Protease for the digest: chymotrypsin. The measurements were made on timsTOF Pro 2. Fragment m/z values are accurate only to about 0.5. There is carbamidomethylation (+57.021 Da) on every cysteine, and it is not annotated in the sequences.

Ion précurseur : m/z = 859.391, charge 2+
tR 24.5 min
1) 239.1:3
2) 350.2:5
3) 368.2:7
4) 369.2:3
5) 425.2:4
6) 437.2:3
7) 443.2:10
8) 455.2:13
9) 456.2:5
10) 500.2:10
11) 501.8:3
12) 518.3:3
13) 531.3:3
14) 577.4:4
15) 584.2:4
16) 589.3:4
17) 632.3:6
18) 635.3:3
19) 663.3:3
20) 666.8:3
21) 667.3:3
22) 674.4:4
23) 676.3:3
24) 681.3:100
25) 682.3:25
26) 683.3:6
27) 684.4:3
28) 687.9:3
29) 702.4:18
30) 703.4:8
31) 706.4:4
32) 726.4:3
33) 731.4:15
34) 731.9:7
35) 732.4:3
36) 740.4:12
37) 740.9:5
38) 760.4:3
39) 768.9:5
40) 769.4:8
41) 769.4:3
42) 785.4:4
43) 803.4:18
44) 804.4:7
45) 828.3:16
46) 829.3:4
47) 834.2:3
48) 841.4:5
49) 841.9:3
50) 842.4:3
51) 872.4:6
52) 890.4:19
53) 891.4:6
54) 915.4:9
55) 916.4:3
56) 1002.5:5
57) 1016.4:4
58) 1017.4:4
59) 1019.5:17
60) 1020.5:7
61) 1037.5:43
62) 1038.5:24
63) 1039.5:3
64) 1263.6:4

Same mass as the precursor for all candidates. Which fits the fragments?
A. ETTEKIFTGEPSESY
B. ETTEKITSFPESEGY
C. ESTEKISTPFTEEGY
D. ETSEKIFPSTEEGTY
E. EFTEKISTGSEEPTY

B, sequence ETTEKITSFPESEGY. b and y ions matched to peaks: 5 for A, 17 for B, 5 for C, 2 for D and 2 for E.

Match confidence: 0.99
Fragment ions: 239.1: y2 +GY; 368.2: y3 +E; 455.2: y4 +S; 584.2: y5 +E; 681.3: y6 +P; 828.3: y7 +F; 915.4: y8 +S; 1016.4: y9 +T; 589.3: b5; 702.4: b6 +I; 803.4: b7 +T; 890.4: b8 +S; 1037.5: b9 +F; 1263.6: b11 +PE; 740.4: b13++ +SE; 350.2: y3-H2O; 437.2: y4-H2O; 663.3: y6-H2O; 443.2: b4-H2O; 785.4: b7-H2O; 872.4: b8-H2O; 1019.5: b9-H2O; 731.4: b13-H2O++; 674.4: a6; 456.2: y4 13C; 682.3: y6 13C; 703.4: b6 13C; 804.4: b7 13C; 829.3: y7 13C; 891.4: b8 13C; 916.4: y8 13C; 1038.5: b9 13C